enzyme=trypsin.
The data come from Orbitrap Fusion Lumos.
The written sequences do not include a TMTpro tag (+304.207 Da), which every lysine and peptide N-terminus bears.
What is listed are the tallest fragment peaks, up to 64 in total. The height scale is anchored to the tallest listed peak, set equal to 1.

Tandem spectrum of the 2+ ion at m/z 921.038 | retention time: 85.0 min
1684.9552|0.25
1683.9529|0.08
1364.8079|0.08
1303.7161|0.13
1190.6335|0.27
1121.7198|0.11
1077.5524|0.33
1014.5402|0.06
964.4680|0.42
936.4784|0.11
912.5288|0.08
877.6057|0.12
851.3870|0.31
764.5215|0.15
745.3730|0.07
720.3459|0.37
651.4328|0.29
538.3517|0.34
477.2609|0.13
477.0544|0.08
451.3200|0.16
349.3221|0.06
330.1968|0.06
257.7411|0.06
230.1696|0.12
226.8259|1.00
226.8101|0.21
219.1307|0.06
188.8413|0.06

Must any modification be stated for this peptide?
Modifications to report: none.

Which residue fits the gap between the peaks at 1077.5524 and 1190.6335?
Gap: 113.0811 | Match: leucine or isoleucine (L/I) | Residue mass: 113.0841

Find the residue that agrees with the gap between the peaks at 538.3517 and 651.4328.
The observed gap, 113.0811, agrees with the residue mass of leucine or isoleucine (L/I), 113.0841.

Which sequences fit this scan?
GDQDMILLLSK (very strong)

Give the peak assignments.
451.3200 is y1; 538.3517 is y2; 651.4328 is y3; 764.5215 is y4; 877.6057 is y5; 1121.7198 is y7; 1364.8079 is y9; 477.2609 is b2; 720.3459 is b4; 851.3870 is b5; 964.4680 is b6; 1077.5524 is b7; 1190.6335 is b8; 1303.7161 is b9; 936.4784 is a6; 912.5288 is precursor-17^2

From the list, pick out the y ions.
y1, y2, y3, y4, y5, y7 and y9.

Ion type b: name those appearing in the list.
b2, b4, b5, b6, b7, b8 and b9.